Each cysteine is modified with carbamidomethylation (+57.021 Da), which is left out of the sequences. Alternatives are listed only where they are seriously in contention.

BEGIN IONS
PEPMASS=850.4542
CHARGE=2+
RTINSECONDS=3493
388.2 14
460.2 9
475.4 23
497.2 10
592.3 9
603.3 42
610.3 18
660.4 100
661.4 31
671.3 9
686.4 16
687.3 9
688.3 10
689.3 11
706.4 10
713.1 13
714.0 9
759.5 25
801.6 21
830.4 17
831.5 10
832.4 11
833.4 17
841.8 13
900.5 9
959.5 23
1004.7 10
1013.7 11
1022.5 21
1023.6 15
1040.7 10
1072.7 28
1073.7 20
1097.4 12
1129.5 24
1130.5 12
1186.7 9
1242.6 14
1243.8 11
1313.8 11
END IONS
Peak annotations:
y3+ 388.2
y4+ 475.4
y6+ 603.3
y7+ 660.4
y8+ 759.5
y9+ 830.4
y10+ 959.5
y11+ 1072.7
y15++ 713.1
b11+ 1040.7
b6-H2O+ 497.2
b7-H2O+ 610.3
b11-H2O+ 1022.5
y7+ 13C 661.4
y9+ 13C 831.5
b11-H2O+ 13C 1023.6
y11+ 13C 1073.7
Proposed sequence: SSTPAAIIEAVGGASNVR (prob. 0.99)
Elemental formula: C71H122N22O26
Precursor error: +2.2 ppm
Share of listed intensity explained: 60%
Bond coverage: 9 of 17
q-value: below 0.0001
Residues whose order the peaks leave open: S1-T3, P4-I7, G13-A14, N16-R18

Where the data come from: Sample origin: Cutibacterium granulosum DSM 20700. The sample was digested using trypsin. Peptides were fragmented with CID and the spectra were recorded on Orbitrap Fusion Lumos. MS2 resolution: low (0.5 m/z tolerance).